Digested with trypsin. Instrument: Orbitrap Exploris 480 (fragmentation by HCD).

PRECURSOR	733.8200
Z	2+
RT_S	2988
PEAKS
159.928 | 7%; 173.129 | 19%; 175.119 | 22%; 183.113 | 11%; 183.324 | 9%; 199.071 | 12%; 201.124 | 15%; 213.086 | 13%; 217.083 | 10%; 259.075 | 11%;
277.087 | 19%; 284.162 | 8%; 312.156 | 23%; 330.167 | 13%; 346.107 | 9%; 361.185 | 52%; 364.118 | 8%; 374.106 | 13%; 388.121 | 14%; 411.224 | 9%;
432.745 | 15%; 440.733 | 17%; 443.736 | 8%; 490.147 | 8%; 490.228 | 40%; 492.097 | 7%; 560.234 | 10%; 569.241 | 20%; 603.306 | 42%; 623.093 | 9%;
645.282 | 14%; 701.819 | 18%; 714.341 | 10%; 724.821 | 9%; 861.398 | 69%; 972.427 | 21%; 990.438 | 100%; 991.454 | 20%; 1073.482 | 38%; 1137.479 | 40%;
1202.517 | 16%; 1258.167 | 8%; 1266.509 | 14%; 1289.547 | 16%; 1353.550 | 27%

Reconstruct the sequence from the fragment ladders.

Taking the precursor at m/z 733.8200 with its charge of 2+, we get a neutral mass of 1465.625 Da.

y ladder, read from the C-terminal end, beginning with water plus a proton (19.018):
y1 175.119: +156.101 = R
y 361.185: +186.066 = a gap that may be W, or A + D, or E + G (this step gives no order)
y 490.228: +129.043 = E
y 603.306: +113.078 = L/I
y 861.398: +258.092 = tentatively E + E
y 990.438: +129.040 = E
y 1137.479: +147.041 = M(+15.99)
y 1266.509: +129.030 = E
y 1353.550: +87.041 = S
What is left from the last y ion to MH+: 113.08 = L/I

The b series goes from the N-terminus, and its starting value is a proton (1.007):
b2 201.124: +200.117 = a gap that may be L/I + S, or T + V (this step gives no order)
b3 330.167: +129.043 = E

So far the sequence reads LSEM[Oxidation]E<gap 258.092>LE<gap 186.066>R, with masses in place of the unread parts. Any L could be I.

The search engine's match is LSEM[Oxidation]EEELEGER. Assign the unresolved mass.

258.092 Da is EE, whose residues add up to 258.085.
186.066 Da is GE, whose residues add up to 186.064.
Calculated mass 1465.624 Da; observed 1465.625 Da.

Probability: 0.99
Fragment annotation: y1 +R = 175.119, y3 +GE = 361.185, y4 +E = 490.228, y5 +L = 603.306, y7 +EE = 861.398, y8 +E = 990.438, y9 +M[Oxidation] = 1137.479, y9++ = 569.241, y10 +E = 1266.509, y11 +S = 1353.550, b2 +LS = 201.124, b3 +E = 330.167, y6-H2O = 714.341, y8-H2O = 972.427, y9-CH4SO = 1073.482, y9-H2O++ = 560.234, y10-CH4SO = 1202.517, y11-CH4SO = 1289.547, b2-H2O = 183.113, b3-H2O = 312.156, a2 = 173.129, prec-CH4SO++ = 701.819, prec-H2O++ = 724.821, int SE-H2O = 199.071, int SE = 217.083, int EM[Oxidation]-H2O = 259.075, int EM[Oxidation] = 277.087, int SEM[Oxidation]-H2O = 346.107, int SEM[Oxidation] = 364.118